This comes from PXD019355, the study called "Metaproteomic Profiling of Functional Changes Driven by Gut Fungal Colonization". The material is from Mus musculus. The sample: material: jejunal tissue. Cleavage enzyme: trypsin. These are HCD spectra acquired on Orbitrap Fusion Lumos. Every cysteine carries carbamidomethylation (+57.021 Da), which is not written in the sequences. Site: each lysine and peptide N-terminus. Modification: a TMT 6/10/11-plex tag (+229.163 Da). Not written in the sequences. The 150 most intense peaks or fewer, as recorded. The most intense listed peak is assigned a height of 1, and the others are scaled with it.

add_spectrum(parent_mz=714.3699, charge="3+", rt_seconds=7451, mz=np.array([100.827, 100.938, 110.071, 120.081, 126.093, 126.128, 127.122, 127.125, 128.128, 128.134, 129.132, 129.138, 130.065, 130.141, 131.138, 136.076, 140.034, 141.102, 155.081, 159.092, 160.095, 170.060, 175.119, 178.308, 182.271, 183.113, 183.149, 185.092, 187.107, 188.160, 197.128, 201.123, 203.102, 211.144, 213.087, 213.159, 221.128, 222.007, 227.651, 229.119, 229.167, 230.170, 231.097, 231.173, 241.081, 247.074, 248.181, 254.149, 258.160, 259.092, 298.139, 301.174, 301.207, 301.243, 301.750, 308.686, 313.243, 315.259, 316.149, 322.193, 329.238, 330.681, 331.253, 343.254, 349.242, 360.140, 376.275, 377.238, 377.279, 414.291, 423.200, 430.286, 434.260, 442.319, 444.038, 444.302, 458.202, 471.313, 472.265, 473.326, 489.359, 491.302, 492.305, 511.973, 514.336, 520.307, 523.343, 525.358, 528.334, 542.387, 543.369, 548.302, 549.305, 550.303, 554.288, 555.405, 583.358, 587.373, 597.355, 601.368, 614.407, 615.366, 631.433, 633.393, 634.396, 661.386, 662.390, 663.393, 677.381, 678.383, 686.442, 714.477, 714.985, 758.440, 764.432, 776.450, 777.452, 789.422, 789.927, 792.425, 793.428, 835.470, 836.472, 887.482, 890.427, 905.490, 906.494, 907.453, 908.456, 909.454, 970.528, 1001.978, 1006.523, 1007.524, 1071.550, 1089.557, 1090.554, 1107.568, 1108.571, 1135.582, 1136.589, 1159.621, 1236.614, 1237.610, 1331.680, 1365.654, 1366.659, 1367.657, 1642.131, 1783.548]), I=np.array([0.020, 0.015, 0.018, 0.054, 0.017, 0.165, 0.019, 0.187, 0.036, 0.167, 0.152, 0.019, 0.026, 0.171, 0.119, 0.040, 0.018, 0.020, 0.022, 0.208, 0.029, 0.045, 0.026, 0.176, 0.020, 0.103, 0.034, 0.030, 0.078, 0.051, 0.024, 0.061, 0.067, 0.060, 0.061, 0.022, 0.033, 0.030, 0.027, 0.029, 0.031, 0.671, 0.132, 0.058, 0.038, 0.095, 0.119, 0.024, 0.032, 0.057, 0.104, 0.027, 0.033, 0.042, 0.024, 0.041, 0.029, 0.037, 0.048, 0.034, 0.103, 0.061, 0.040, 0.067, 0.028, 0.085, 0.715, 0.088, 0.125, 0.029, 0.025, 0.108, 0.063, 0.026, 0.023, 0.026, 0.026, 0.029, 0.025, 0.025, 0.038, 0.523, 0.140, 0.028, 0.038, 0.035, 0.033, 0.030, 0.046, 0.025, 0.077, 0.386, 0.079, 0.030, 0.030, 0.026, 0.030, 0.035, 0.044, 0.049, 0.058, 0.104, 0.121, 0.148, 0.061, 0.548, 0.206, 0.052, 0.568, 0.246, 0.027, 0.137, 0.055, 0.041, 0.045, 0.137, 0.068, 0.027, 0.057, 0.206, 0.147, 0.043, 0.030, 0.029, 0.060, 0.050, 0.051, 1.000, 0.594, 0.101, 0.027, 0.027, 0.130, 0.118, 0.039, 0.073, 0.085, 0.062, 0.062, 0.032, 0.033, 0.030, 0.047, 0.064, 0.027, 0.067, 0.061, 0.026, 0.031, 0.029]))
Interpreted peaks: 907.453 [b6]; 376.275 [y1]; 230.170 [whole tag]; 908.456 [b6 iso1]; 677.381 [y3]; 661.386 [b4]; 491.302 [y2]; 548.302 [b3]; 678.383 [y3 iso1]; 159.092 [imm W]; 662.390 [b4 iso1]; 792.425 [b5]; 127.125 [reporter]; 130.141 [reporter]; 128.134 [reporter]; 126.128 [reporter]; 129.132 [reporter]; 633.393 [a4]; 793.428 [b5 iso1]; 492.305 [y2 iso1]; 776.450 [y4]; 231.097 [int TE]; 1006.523 [b7]; 377.279 [y1 iso1]; 131.138 [reporter]; 1007.524 [b7 iso1]; 298.139 [int DVT-H2O]; 183.113 [int VT-H2O]; 909.454 [b6 iso2]; 247.074 [int MD]; 377.238 [b1]; 360.140 [int TEE]; 1090.554 [b8-H2O iso1]; 549.305 [b3 iso1]; 1089.557 [b8-H2O]; 777.452 [y4 iso1]; 203.102 [int TE-CO]; 1365.654 [b10]; 1237.610 [b9 iso1]; 434.260 [b2]; 1108.571 [b8 iso1]; 1107.568 [b8]; 201.123 [int VT]; 213.087 [int TE-H2O]; 330.681 [y3-NH3²⁺]; 1366.659 [b10 iso1]; 634.396 [a4 iso1]; 890.427 [b6-NH3]; 231.173 [whole tag iso1]; 259.092 [int EE]; 120.081 [imm F]; 663.393 [b4 iso2]; 906.494 [y5 iso1]; 905.490 [y5]; 316.149 [int DVT]; 1236.614 [b9]; 764.432 [a5]; 758.440 [y4-H2O]; 241.081 [int EE-H2O]; 128.128 [reporter]; 520.307 [a3]; 1136.589 [y7 iso1]; 1135.582 [y7]; 887.482 [y5-H2O]; 160.095 [imm W iso1]; 229.119 [int EV]; 349.242 [a1]; 1367.657 [b10 iso2]; 129.138 [reporter]; 127.122 [reporter]
Best match: FGNLMDVTEEVWDK
P(correct): 0.99
Mods: only the fixed ones; Error: -1.8 ppm; Explained intensity: 76%; Cleavages seen: 13 of 13; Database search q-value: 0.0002; Protein: Dehydrogenase/reductase SDR family member 4 (Dhrs4, Q99LB2); Specificity: one end was not made by the enzyme; Stretches of unproven order: none